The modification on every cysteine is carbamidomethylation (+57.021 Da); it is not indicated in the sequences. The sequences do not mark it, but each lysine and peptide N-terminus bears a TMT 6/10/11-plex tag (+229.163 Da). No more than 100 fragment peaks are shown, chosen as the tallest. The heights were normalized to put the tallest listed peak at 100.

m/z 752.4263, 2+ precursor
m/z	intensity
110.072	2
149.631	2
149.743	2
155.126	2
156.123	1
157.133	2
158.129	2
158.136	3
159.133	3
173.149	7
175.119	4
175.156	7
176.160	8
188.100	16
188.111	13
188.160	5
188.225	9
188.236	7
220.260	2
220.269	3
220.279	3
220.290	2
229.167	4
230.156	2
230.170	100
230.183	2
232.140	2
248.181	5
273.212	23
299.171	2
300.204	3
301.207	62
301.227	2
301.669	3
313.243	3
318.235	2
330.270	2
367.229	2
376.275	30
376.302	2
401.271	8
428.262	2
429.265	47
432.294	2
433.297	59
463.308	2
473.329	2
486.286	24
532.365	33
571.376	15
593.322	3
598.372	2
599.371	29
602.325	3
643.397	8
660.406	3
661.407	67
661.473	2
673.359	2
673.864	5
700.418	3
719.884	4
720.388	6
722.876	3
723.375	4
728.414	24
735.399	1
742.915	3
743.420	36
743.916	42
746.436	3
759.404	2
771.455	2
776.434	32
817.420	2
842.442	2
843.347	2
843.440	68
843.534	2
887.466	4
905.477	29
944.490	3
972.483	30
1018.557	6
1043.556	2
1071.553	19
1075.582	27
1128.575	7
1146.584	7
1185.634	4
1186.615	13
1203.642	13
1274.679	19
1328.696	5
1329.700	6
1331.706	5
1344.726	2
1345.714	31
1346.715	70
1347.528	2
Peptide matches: {"AQGIEDEVGK": "99%"}
Molecular formula: C59[13C]8H112N14[15N]2O22
Theoretical neutral mass: 1502.8346 Da
Mass error: +2.3 ppm
Cleavages seen: 9 of 9
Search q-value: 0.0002
Organism: Oceanidesulfovibrio marinus
Observed mass: 1502.838 Da
Order taken from the database: none
Fragment assignments:
- intact tag, 230.170
- a1, 273.212
- internal QGI, 299.171
- b1, 301.207
- y1, 376.275
- a2, 401.271
- b2, 429.265
- y2, 433.297
- b3, 486.286
- y3, 532.365
- a4, 571.376
- y9-H2O^2, 593.322
- b4, 599.371
- y9^2, 602.325
- y4-H2O, 643.397
- y4, 661.407
- a5, 700.418
- b5, 728.414
- p-H2O^2, 743.420
- p-NH3^2, 743.916
- y5-NH3, 759.404
- y5, 776.434
- b6, 843.440
- y6-H2O, 887.466
- y6, 905.477
- a7, 944.490
- b7, 972.483
- y7, 1018.557
- a8, 1043.556
- b8, 1071.553
- y8, 1075.582
- b9, 1128.575
- y9-H2O, 1185.634
- y9-NH3, 1186.615
- y9, 1203.642

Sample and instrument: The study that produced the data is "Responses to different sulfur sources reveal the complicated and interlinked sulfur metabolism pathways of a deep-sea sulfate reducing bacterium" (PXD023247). The material is from Oceanidesulfovibrio marinus. Recorded for this sample: run type: fraction series; strain: CS1; material: cells. The enzyme used for digestion was trypsin. Run on Q Exactive Plus, fragmented with HCD.